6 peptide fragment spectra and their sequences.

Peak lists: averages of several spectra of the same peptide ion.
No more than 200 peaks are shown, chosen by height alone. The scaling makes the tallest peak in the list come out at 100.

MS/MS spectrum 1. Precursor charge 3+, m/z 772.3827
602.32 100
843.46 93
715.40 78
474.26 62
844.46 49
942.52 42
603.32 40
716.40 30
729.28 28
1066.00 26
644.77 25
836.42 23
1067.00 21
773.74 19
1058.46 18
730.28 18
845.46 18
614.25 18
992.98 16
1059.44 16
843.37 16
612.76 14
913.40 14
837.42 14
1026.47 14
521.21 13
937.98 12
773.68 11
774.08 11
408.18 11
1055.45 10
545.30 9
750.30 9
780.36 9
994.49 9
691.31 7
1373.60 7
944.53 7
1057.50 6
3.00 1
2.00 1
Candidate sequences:
- ALPESWNDISEMVQLQALDR (confidence 90%)
Theoretical neutral mass: 2314.1263 Da
Bond coverage: 7 of 19
Ion assignments: 474.26 y4 | 602.32 y5 | 715.40 y6 | 843.46 y7 | 942.52 y8 | 1066.00 y18 2+ | 1026.47 b9 | 780.36 b7-H2O | 614.25 internal-PESWN | 729.28 internal-PESWND | 603.32 y5 isotope | 716.40 y6 isotope | 730.28 internal-PESWND isotope | 844.46 y7 isotope | 845.46 y7 2nd isotope

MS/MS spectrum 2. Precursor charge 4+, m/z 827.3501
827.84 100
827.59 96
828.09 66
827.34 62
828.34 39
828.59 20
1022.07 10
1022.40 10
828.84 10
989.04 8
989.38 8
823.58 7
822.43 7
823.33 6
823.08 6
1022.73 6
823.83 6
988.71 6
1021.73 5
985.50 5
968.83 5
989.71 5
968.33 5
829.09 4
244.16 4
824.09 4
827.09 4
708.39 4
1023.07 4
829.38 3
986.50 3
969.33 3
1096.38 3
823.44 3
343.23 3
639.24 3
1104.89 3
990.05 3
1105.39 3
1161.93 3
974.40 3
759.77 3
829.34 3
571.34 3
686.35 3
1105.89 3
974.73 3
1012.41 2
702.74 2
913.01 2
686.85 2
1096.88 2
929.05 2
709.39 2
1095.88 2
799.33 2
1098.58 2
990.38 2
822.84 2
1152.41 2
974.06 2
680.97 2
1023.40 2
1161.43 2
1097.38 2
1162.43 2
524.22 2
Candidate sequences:
- [+42.0106]-AC[+57.0215]LHDHSC[+57.0215]EDHNC[+57.0215]AADWSLYNHIDVPK (confidence 99%)
Theoretical neutral mass: 3305.3713 Da
Bond coverage: 14 of 26
Ion assignments: 244.16 y2 | 343.23 y3 | 571.34 y5 | 708.39 y6 | 822.43 y7 | 985.50 y8 | 1098.58 y9 | 686.35 y11 2+ | 974.06 y24 3+ | 524.22 b4 | 639.24 b5 | 1152.41 b9 | 702.74 b11 2+ | 759.77 b12 2+ | 968.33 b16 2+ | 1104.89 b18 2+ | 1161.43 b19 2+ | 988.71 b24 3+ | 1021.73 b25 3+ | 1095.88 b18-H2O 2+ | 822.84 precursor-H2O 4+ | 823.08 precursor-NH3 4+ | 827.34 precursor 4+ | 686.85 y11 2+ isotope | 709.39 y6 isotope | 823.33 precursor-NH3 4+ isotope | 823.58 precursor-NH3 4+ 2nd isotope | 823.83 precursor-NH3 4+ 3rd isotope | 827.59 precursor 4+ isotope | 827.84 precursor 4+ 2nd isotope | 828.09 precursor 4+ 3rd isotope | 968.83 b16 2+ isotope | 969.33 b16 2+ 2nd isotope | 974.40 y24 3+ isotope | 974.73 y24 3+ 2nd isotope | 986.50 y8 isotope | 989.04 b24 3+ isotope | 989.38 b24 3+ 2nd isotope | 989.71 b24 3+ 3rd isotope | 1022.07 b25 3+ isotope | 1022.40 b25 3+ 2nd isotope | 1022.73 b25 3+ 3rd isotope | 1096.38 b18-H2O 2+ isotope | 1096.88 b18-H2O 2+ 2nd isotope | 1097.38 b18-H2O 2+ 3rd isotope | 1105.39 b18 2+ isotope | 1105.89 b18 2+ 2nd isotope | 1161.93 b19 2+ isotope | 1162.43 b19 2+ 2nd isotope

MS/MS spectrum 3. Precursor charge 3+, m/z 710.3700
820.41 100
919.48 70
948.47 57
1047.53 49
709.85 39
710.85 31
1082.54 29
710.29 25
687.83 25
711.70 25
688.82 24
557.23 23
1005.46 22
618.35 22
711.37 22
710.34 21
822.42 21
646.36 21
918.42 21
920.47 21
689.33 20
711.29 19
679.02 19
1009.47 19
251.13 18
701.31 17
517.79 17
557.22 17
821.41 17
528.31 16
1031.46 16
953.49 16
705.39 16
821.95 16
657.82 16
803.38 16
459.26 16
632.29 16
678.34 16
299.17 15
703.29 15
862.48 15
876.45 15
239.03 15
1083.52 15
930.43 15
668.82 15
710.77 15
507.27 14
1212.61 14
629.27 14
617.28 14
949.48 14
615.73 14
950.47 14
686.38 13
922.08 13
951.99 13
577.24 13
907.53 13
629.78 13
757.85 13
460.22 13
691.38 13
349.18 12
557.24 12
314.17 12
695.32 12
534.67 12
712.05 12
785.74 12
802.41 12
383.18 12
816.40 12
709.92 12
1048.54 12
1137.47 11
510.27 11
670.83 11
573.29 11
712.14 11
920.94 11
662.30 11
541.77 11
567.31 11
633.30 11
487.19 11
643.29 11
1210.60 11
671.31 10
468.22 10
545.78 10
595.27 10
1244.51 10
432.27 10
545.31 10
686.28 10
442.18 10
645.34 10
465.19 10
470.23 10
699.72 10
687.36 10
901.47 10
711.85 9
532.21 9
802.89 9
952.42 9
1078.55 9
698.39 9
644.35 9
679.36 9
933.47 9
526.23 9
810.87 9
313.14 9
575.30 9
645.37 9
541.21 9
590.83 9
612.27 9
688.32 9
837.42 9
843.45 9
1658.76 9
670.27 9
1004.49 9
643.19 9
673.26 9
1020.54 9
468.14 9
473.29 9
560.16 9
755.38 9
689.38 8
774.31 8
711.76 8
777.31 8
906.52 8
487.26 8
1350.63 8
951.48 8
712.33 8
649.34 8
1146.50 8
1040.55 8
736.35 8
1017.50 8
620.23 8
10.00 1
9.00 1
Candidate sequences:
- APYQLLFDVYVDSWSVVK (confidence 99%)
Theoretical neutral mass: 2128.0881 Da
Bond coverage: 10 of 17
Ion assignments: 432.27 y4 | 618.35 y5 | 705.39 y6 | 820.41 y7 | 919.48 y8 | 1082.54 y9 | 541.77 y9 2+ | 460.22 b4 | 573.29 b5 | 686.38 b6 | 948.47 b8 | 1047.53 b9 | 1210.60 b10 | 687.36 y6-H2O | 802.41 y7-H2O | 803.38 y7-NH3 | 901.47 y8-H2O | 1020.54 y17-H2O 2+ | 816.40 b7-NH3 | 930.43 b8-H2O | 545.31 a5 | 920.47 a8 | 465.19 internal-YVDS | 821.41 y7 isotope | 949.48 b8 isotope | 950.47 b8 2nd isotope | 951.48 b8 3rd isotope | 1048.54 b9 isotope

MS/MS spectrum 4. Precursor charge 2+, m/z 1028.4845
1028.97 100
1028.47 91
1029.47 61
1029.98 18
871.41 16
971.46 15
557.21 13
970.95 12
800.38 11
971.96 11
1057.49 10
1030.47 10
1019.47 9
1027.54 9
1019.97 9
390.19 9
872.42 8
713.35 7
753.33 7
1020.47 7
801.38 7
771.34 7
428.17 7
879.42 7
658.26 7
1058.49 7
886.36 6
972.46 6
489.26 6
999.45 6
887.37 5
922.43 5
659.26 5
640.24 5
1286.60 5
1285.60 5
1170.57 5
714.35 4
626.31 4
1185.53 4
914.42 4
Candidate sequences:
- DPSGAETLDLWASSHVNEK (confidence 99%)
Theoretical neutral mass: 2054.9545 Da
Bond coverage: 14 of 18
Ion assignments: 390.19 y3 | 489.26 y4 | 626.31 y5 | 713.35 y6 | 800.38 y7 | 871.41 y8 | 1057.49 y9 | 1170.57 y10 | 1285.60 y11 | 922.43 y17 2+ | 970.95 y18 2+ | 428.17 b5 | 557.21 b6 | 658.26 b7 | 771.34 b8 | 886.36 b9 | 999.45 b10 | 1185.53 b11 | 640.24 b7-H2O | 753.33 b8-H2O | 971.46 a10 | 1019.47 precursor-H2O 2+ | 1028.47 precursor 2+ | 659.26 b7 isotope | 714.35 y6 isotope | 801.38 y7 isotope | 872.42 y8 isotope | 887.37 b9 isotope | 972.46 a10 isotope | 1019.97 precursor-H2O 2+ isotope | 1020.47 precursor-H2O 2+ 2nd isotope | 1028.97 precursor 2+ isotope | 1029.47 precursor 2+ 2nd isotope | 1029.98 precursor 2+ 3rd isotope | 1058.49 y9 isotope | 1286.60 y11 isotope

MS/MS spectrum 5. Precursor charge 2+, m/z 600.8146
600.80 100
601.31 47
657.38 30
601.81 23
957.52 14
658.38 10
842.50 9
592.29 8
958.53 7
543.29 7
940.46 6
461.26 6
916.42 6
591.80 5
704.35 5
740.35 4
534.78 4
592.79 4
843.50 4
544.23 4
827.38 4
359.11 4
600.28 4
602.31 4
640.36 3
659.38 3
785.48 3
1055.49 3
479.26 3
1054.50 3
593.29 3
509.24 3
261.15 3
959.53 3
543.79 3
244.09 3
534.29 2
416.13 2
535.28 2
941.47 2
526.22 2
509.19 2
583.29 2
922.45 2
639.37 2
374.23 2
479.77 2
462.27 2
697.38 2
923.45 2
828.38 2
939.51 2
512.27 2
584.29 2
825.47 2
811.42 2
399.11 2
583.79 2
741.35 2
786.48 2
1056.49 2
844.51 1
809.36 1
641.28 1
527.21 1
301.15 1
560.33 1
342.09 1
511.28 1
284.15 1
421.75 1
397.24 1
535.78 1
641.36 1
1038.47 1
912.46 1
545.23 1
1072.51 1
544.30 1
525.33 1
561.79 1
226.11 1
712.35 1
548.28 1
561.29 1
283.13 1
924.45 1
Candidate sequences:
- DQN[+0.9840]GKPVSLNK (confidence 99%)
Theoretical neutral mass: 1199.6146 Da
Bond coverage: 10 of 10
Ion assignments: 261.15 y2 | 374.23 y3 | 461.26 y4 | 560.33 y5 | 657.38 y6 | 785.48 y7 | 842.50 y8 | 421.75 y8 2+ | 957.52 y9 | 479.26 y9 2+ | 543.29 y10 2+ | 244.09 b2 | 359.11 b3 | 416.13 b4 | 544.23 b5 | 641.28 b6 | 740.35 b7 | 827.38 b8 | 940.46 b9 | 1054.50 b10 | 639.37 y6-H2O | 640.36 y6-NH3 | 825.47 y8-NH3 | 939.51 y9-H2O | 534.29 y10-H2O 2+ | 534.78 y10-NH3 2+ | 342.09 b3-NH3 | 399.11 b4-NH3 | 526.22 b5-H2O | 527.21 b5-NH3 | 809.36 b8-H2O | 922.45 b9-H2O | 712.35 a7 | 912.46 a9 | 591.80 precursor-H2O 2+ | 592.29 precursor-NH3 2+ | 600.80 precursor 2+ | 284.15 internal-PVS | 301.15 internal-N[+0.9840]GK | 397.24 internal-PVSL | 511.28 internal-PVSLN | 462.27 y4 isotope | 479.77 y9 2+ isotope | 535.28 y10-NH3 2+ isotope | 535.78 y10-NH3 2+ 2nd isotope | 543.79 y10 2+ isotope | 544.30 y10 2+ 2nd isotope | 545.23 b5 isotope | 592.79 precursor-NH3 2+ isotope | 593.29 precursor-NH3 2+ 2nd isotope | 601.31 precursor 2+ isotope | 601.81 precursor 2+ 2nd isotope | 602.31 precursor 2+ 3rd isotope | 641.36 y6-NH3 isotope | 658.38 y6 isotope | 659.38 y6 2nd isotope | 741.35 b7 isotope | 786.48 y7 isotope | 828.38 b8 isotope | 843.50 y8 isotope | 844.51 y8 2nd isotope | 923.45 b9-H2O isotope | 924.45 b9-H2O 2nd isotope | 941.47 b9 isotope | 958.53 y9 isotope | 959.53 y9 2nd isotope | 1055.49 b10 isotope | 1056.49 b10 2nd isotope

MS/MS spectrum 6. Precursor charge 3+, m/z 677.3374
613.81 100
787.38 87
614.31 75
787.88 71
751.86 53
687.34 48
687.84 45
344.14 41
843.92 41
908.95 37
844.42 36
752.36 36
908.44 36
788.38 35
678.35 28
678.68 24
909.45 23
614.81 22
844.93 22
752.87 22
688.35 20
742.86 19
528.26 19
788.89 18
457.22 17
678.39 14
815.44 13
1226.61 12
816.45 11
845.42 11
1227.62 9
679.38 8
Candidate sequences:
- DVELAEFPGEQHGFSVLR (confidence 90%)
Theoretical neutral mass: 2028.9905 Da
Bond coverage: 7 of 17
Ion assignments: 815.44 y7 | 1226.61 y11 | 613.81 y11 2+ | 687.34 y12 2+ | 751.86 y13 2+ | 787.38 y14 2+ | 843.92 y15 2+ | 908.44 y16 2+ | 344.14 b3 | 457.22 b4 | 528.26 b5 | 742.86 y13-H2O 2+ | 614.31 y11 2+ isotope | 614.81 y11 2+ 2nd isotope | 687.84 y12 2+ isotope | 688.35 y12 2+ 2nd isotope | 752.36 y13 2+ isotope | 752.87 y13 2+ 2nd isotope | 787.88 y14 2+ isotope | 788.38 y14 2+ 2nd isotope | 788.89 y14 2+ 3rd isotope | 816.45 y7 isotope | 844.42 y15 2+ isotope | 844.93 y15 2+ 2nd isotope | 845.42 y15 2+ 3rd isotope | 908.95 y16 2+ isotope | 909.45 y16 2+ 2nd isotope | 1227.62 y11 isotope

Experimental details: The sample originates from Zea mays. Fragmentation = CID.